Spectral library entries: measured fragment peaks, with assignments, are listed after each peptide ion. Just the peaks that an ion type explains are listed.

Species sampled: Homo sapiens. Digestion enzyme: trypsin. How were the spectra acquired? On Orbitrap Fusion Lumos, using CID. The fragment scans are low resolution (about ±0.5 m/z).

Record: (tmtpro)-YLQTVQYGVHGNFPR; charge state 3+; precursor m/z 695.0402
405.90 19 b4++
419.28 7 y3
442.56 19 y8++
455.38 22 b5++
468.25 21 b1
469.39 4 b1 isotope
524.00 37 y9++
533.26 14 y4
581.44 22 b2
582.35 6 b2 isotope
587.92 12 y10++
590.27 78 y5
591.26 29 y5 isotope
601.01 35 b7++
629.65 38 b8++
637.54 20 y11++
687.69 8 y12++
689.30 100 precursor-H2O+++
709.46 32 b3
710.40 9 b3 isotope
727.35 78 y6
728.33 32 y6 isotope
747.65 73 b10++
792.45 31 b4-H2O
810.42 36 b4
811.48 14 b4 isotope
826.44 13 y7
827.54 7 y7 isotope
833.08 19 b12++
883.46 63 y8
884.48 34 y8 isotope
906.72 49 b13++
909.44 42 b5
910.44 13 b5 isotope
1037.60 19 b6
1046.55 43 y9
1047.65 25 y9 isotope
1174.50 33 y10
1175.54 21 y10 isotope
1200.65 9 b7
1257.64 6 b8
1258.54 4 b8 isotope
1356.71 9 b9
Confidence in the match: 99%

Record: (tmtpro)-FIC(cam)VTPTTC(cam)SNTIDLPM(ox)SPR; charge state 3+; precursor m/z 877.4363
359.26 2 y3
452.36 4 b1
565.35 9 b2
603.29 100 y5
604.23 13 y5 isotope
716.34 12 y6
717.17 3 y6 isotope
824.40 16 b4
825.53 3 b4 isotope
831.57 31 y7
844.23 34 b12++
853.50 16 y15++
891.61 40 b13-H2O++
900.59 9 b13++
925.67 45 b5
944.45 8 y8
945.41 1 y8 isotope
949.15 12 b14-H2O++
958.43 9 b14++
1005.45 10 b15-H2O++
1014.67 57 b15++
1180.19 3 b18++
1224.64 5 b8
1384.56 2 b9
1585.73 1 b11
1705.82 2 y15
Confidence in the match: 99%

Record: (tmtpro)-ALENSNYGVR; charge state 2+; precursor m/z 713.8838
376.35 24 b1
477.37 5 y4-NH3
489.45 17 b2
494.33 3 y4
591.35 4 y5-NH3
608.37 3 y5
618.39 28 b3
678.44 7 y6-NH3
705.15 100 precursor-H2O++
732.40 7 b4
809.38 31 y7
810.40 2 y7 isotope
819.49 2 b5
933.54 15 b6
938.37 20 y8
939.41 4 y8 isotope
1051.60 33 y9
1052.62 4 y9 isotope
1096.64 14 b7
1153.81 9 b8
1235.69 3 b9-NH3
Confidence in the match: 99%

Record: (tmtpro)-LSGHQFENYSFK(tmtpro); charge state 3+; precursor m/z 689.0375
414.38 50 b5++
418.43 3 b1
451.37 64 y1
452.33 6 y1 isotope
487.81 32 b6++
505.46 3 b2
552.42 70 b7++
562.37 4 b3
598.40 53 y2
599.39 4 y2 isotope
609.45 99 b8++
667.36 12 y3-H2O
675.00 12 y8-H2O++
681.76 9 b9-H2O++
683.18 100 precursor-H2O+++
685.38 22 y3
699.41 22 b4
700.35 4 b4 isotope
725.54 63 b10-H2O++
734.49 38 b10++
799.06 47 b11-H2O++
807.90 16 b11++
827.62 16 b5
830.49 2 y4-H2O
848.43 24 y4
849.33 4 y4 isotope
962.46 27 y5
963.45 5 y5 isotope
974.45 2 b6
1091.66 13 y6
1092.66 3 y6 isotope
1103.55 3 b7
1238.68 7 y7
Confidence in the match: 99%